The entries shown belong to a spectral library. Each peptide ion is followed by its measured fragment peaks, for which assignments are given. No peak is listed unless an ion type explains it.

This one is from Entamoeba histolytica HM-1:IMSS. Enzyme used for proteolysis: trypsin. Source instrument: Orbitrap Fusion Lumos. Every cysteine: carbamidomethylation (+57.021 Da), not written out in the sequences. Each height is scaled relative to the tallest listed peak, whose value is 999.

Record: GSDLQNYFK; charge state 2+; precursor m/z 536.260
117.066; 682 a2
120.081; 999 Imm-F
127.050; 329 b2-18
129.102; 743 y1-18
130.086; 413 y1-17
136.076; 526 Imm-Y
145.061; 690 b2
147.113; 680 y1
201.123; 422 int DL-28
229.118; 84 int DL
242.077; 564 b3-18
242.150; 82 int LQ
243.109; 136 int QN
260.088; 348 b3
278.113; 79 int NY
294.181; 397 y2
406.173; 111 int QNY
457.245; 249 y3
554.262; 92 y4-17
571.287; 443 y4
682.319; 397 y5-17
699.346; 535 y5
812.428; 340 y6
927.455; 341 y7
Match probability: 0.99

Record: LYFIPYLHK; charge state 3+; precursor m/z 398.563
129.102; 50 y1-18
130.086; 23 y1-17
136.076; 999 Imm-Y
147.113; 58 y1
211.144; 15 int IP
223.155; 37 int LH-28
233.129; 45 int PY-28
233.165; 396 int FI-28
249.160; 379 a2
251.150; 109 int LH
261.123; 95 int PY
261.160; 37 int FI
266.161; 137 y2-18
277.155; 176 b2
283.144; 385 int YF-28
284.172; 290 y2
311.139; 215 int YF
329.189; 148 y5^2
374.207; 75 int IPY
379.246; 14 y3-18
414.214; 41 int YLH
424.224; 75 b3
511.266; 107 int PYLH
521.278; 20 int YFIP
542.308; 15 y4-18
560.319; 107 y4
657.371; 615 y5
770.456; 70 y6
917.528; 17 y7
Match probability: 0.99

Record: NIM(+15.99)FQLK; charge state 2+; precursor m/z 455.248
101.071; 112 Imm-Q
120.081; 322 Imm-F
129.102; 228 y1-18
130.086; 116 y1-17
147.113; 209 y1
200.139; 999 a2
228.134; 114 b2
260.197; 160 y2
370.245; 43 y3-18
375.170; 46 b3
388.256; 69 y3
423.170; 179 int M(+15.99)FQ
535.324; 277 y4
536.253; 40 int IM(+15.99)FQ
618.360; 366 y5-64
682.358; 492 y5
731.446; 36 y6-64
Match probability: 0.99

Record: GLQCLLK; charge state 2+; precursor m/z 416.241
101.071; 174 Imm-Q
129.102; 184 y1-18
130.086; 159 y1-17
143.118; 999 a2
147.113; 282 y1
171.113; 146 b2
246.128; 28 int CL-28
260.197; 131 y2
274.122; 50 int CL
289.096; 57 int QC
331.188; 20 y5^2
373.281; 62 y3
387.207; 29 int CLL
402.181; 106 int LQC
515.263; 31 int LQCL
533.312; 163 y4
644.343; 236 y5-17
661.369; 333 y5
Match probability: 0.99

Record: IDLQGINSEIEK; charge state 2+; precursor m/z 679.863
143.118; 40 int GI-28
147.113; 180 y1
171.113; 47 int GI
200.139; 33 int IN-28
201.124; 278 a2
202.082; 44 int NS
211.108; 30 b2-18
217.082; 77 int SE
225.124; 49 int EI-18
228.135; 59 int IN
229.118; 552 b2
242.150; 209 int LQ
243.134; 38 int EI
258.145; 82 y2-18
276.155; 116 y2
299.171; 51 int LQG
331.126; 43 int NSE
342.202; 120 b3
357.177; 65 int DLQ
389.240; 112 y3
414.199; 61 int DLQG
444.209; 37 int INSE
500.259; 108 y9-18^2
509.269; 43 y9^2
518.283; 47 y4
527.283; 54 b5
605.315; 142 y5
614.314; 44 y11-18^2
702.330; 52 y6-17
719.356; 326 y6
832.441; 117 y7
889.462; 999 y8
999.512; 72 y9-18
1000.495; 294 y9-17
1017.521; 218 y9
1130.600; 139 y10
1228.610; 40 y11-17
1245.630; 172 y11
Match probability: 0.99

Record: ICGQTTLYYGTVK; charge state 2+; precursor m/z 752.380
246.127; 288 a2
246.181; 106 y2
274.122; 711 b2
331.143; 135 b3
346.118; 382 int CGQ
347.231; 71 y3
404.250; 376 y4
447.166; 78 int CGQT
567.313; 502 y5
686.830; 93 y12-18^2
687.329; 125 y12-17^2
730.376; 605 y6
843.461; 397 y7
944.508; 454 y8
1027.545; 76 y9-18
1045.555; 672 y9
1156.591; 79 y10-17
1173.613; 168 y10
1212.625; 140 y11-18
1213.615; 172 y11-17
1230.636; 999 y11
1390.665; 211 y12
Match probability: 0.99